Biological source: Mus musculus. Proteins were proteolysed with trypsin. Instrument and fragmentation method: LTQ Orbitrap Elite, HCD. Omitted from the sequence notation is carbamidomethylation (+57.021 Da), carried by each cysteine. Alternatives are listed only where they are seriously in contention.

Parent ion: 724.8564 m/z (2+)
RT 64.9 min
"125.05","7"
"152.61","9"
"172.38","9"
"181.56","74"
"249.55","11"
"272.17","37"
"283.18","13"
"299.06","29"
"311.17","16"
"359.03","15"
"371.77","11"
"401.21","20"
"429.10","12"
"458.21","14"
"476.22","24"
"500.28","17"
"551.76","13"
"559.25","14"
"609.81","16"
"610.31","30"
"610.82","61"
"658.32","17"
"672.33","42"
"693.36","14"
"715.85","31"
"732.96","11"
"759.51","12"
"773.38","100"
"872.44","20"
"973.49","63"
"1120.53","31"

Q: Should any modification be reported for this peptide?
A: Yes, namely oxidation on M5.

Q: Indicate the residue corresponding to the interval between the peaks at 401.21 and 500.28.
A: That is a gap of 99.07, so it matches valine (V) (residue mass 99.07).

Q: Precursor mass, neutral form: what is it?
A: Multiplying (m/z − 1.00728) by 2 gives a neutral mass of 1447.698 Da.

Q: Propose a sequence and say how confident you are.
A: GGTLM(+15.99)TVTGDVEPR
Reliability: 99%

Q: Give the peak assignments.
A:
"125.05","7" unassigned
"152.61","9" unassigned
"172.38","9" unassigned
"181.56","74" unassigned
"249.55","11" unassigned
"272.17","37" y_2+
"283.18","13" unassigned
"299.06","29" unassigned
"311.17","16" b_4-H2O+
"359.03","15" unassigned
"371.77","11" unassigned
"401.21","20" y_3+
"429.10","12" unassigned
"458.21","14" b_5-H2O+
"476.22","24" b_5+
"500.28","17" y_4+
"551.76","13" y_10-H2O++
"559.25","14" b_6-H2O+
"609.81","16" unassigned
"610.31","30" unassigned
"610.82","61" unassigned
"658.32","17" b_7-H2O+
"672.33","42" y_6+
"693.36","14" unassigned
"715.85","31" precursor-H2O++
"732.96","11" unassigned
"759.51","12" unassigned
"773.38","100" y_7+
"872.44","20" y_8+
"973.49","63" y_9+
"1120.53","31" y_10+

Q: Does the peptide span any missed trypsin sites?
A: Count: 0.

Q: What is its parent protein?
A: Cleavage stimulation factor subunit 2 (Cstf2, Q8BIQ5), residues 331 to 344.

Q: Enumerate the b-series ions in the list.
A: b5.

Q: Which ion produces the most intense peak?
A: The ion y_7+ gives the peak at m/z 773.38; it corresponds to the last 7 residues (TGDVEPR), charge 1+.